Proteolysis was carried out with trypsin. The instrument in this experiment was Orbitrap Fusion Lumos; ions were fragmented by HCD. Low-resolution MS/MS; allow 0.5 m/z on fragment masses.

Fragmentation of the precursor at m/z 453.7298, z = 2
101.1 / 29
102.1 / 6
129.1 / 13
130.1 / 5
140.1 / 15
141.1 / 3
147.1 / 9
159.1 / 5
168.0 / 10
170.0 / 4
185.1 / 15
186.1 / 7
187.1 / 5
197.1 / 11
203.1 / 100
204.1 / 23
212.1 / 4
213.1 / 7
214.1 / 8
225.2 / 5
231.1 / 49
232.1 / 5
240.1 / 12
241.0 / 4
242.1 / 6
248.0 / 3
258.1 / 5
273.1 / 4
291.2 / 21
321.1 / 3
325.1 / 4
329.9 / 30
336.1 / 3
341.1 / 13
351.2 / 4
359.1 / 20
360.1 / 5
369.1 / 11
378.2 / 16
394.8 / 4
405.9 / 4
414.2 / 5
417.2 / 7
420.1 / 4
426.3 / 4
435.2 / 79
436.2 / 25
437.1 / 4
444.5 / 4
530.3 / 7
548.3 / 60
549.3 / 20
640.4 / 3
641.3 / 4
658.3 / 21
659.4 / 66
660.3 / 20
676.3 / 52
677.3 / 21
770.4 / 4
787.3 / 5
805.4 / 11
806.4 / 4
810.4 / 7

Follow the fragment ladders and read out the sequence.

For the precursor at m/z 453.7298 in charge state 2+, the neutral mass is 905.445 Da.

The y-ion series, read from the C-terminus, with a start of 19.018 (water plus a proton):
y1 147.1: +128.1 = K/Q
y2 204.1: +57.0 = G
y3 291.2: +87.1 = S
y4 378.2: +87.0 = S
y5 435.2: +57.0 = G
y6 548.3: +113.1 = L/I
y7 676.3: +128.0 = K/Q
y8 805.4: +129.1 = E
Last y ion to MH+: 101.1 = T

b series read N-terminus first; origin at a proton (1.007):
b2 231.1: +230.1 = possibly D + D, or E + T, or M + V
b3 359.1: +128.0 = K/Q

Match: TEQLGSSGK, calculated mass 905.445 Da. These steps cannot tell L from I or K from Q.

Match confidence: very strong, 99%
Identified fragments:
| m/z | ion |
|---|---|
| 129.1 | y1-18 |
| 147.1 | y1 |
| 203.1 | a2 |
| 204.1 | y2 |
| 213.1 | b2-18 |
| 231.1 | b2 |
| 273.1 | y3-18 |
| 291.2 | y3 |
| 329.9 | y7-18^2 |
| 341.1 | b3-18 |
| 359.1 | b3 |
| 378.2 | y4 |
| 417.2 | y5-18 |
| 435.2 | y5 |
| 436.2 | y5 iso1 |
| 530.3 | y6-18 |
| 548.3 | y6 |
| 549.3 | y6 iso1 |
| 658.3 | y7-18 |
| 659.4 | y7-17 |
| 660.3 | y7-17 iso1 |
| 676.3 | y7 |
| 677.3 | y7 iso1 |
| 805.4 | y8 |
| 806.4 | y8 iso1 |